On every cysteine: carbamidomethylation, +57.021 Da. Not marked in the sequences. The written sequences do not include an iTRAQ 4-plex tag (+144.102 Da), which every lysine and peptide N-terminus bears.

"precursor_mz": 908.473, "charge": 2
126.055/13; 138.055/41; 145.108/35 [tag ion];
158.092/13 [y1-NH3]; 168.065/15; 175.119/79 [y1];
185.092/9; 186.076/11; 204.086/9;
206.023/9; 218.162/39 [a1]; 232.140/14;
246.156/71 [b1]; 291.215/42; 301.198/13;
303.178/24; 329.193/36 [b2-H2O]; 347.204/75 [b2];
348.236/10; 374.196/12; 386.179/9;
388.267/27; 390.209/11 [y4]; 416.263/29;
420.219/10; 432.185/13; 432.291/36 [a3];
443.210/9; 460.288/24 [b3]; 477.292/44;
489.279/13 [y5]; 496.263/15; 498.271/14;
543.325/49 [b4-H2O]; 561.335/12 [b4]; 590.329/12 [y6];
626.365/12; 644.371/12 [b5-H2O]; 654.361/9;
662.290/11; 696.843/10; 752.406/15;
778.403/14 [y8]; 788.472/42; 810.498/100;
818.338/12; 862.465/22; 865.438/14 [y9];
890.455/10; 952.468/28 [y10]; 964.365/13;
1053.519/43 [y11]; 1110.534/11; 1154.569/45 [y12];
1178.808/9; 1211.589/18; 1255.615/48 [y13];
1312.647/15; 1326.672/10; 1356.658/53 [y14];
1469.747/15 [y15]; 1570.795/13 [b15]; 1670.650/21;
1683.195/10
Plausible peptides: {"TTITTTTSSSTTVGSAR": 0.99}
Molecular formula: C70[13C]3H130N21[15N]O31 | Share of listed intensity explained: 52% | Backbone bonds with an ion: 14 of 16 | Taxon: Mus musculus | Precursor neutral mass: 1814.931 Da | Order not shown by the fragments: S10-T11, G14-S15

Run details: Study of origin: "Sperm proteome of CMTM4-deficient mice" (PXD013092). Species sampled: Mus musculus. Sample conditions: material: sperm; itraq mix: Cmtm4 knockout and wild type. enzyme=trypsin. Spectrometer: Q Exactive.